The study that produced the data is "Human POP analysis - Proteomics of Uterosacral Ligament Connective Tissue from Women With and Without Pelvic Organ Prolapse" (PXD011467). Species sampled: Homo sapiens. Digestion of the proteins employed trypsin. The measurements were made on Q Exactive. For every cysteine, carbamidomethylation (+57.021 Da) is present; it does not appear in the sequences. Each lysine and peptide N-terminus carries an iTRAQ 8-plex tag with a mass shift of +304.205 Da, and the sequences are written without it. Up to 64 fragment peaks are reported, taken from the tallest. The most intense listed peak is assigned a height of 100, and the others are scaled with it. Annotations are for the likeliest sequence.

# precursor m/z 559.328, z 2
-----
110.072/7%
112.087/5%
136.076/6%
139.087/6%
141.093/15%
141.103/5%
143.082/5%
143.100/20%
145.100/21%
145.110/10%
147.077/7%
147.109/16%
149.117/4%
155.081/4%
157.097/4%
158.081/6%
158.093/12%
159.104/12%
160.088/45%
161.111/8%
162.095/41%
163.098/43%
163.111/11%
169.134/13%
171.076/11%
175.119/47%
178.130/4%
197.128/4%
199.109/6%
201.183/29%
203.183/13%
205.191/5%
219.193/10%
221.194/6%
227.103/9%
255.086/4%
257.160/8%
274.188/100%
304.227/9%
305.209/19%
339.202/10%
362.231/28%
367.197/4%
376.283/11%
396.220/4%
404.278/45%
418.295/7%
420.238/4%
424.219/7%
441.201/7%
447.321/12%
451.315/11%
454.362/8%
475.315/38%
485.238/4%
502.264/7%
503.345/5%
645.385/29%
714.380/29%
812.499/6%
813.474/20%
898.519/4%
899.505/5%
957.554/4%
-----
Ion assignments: 175.119 -> y1+ +R, 274.188 -> y2+ +V, 714.380 -> y6+, 404.278 -> b1+ +V, 158.093 -> y1-NH3+, 257.160 -> y2-NH3+, 376.283 -> a1+, 441.201 -> PEVD internal, 112.087 -> Imm-R-NH3
Rank 1: VPEVDVR
Chance of being right: 75%
Runners-up: none of these, probability 25%